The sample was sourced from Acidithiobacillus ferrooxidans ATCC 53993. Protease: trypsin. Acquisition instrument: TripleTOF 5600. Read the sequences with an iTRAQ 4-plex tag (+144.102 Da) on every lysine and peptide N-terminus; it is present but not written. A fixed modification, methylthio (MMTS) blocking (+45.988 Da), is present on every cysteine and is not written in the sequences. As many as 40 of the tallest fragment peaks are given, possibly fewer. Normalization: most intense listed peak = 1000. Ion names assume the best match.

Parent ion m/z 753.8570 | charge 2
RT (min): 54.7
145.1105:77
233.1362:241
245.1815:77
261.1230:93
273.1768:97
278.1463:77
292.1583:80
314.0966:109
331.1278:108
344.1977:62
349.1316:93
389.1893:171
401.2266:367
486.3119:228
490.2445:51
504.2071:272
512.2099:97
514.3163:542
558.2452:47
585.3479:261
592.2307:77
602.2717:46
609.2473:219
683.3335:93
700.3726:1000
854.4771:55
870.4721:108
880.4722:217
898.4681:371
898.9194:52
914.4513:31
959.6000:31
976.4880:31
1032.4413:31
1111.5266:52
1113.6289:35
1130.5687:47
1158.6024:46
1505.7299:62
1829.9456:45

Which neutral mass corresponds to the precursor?
First m/z − 1.00728, then × 2: 1505.699 Da.

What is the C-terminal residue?
Serine, symbol S.

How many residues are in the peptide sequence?
13 residues long.

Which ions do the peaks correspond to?
y3 +QDS at 349.1316 | y5 +PY at 609.2473 | b3 +QAG at 401.2266 | b4 +I at 514.3163 | b5 +A at 585.3479 | b6 +D at 700.3726 | b8 +PT at 898.4681 | b10 +PY at 1158.6024 | y3-H2O at 331.1278 | y5-NH3 at 592.2307 | b8-H2O at 880.4722 | a4 at 486.3119 | int(PY) at 261.1230 | int(PYQD) at 504.2071 | intact tag at 145.1105

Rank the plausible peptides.
QAGIADPTPYQDS
Estimated confidence: secure

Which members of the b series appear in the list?
b3, b4, b5, b6, b8 and b10.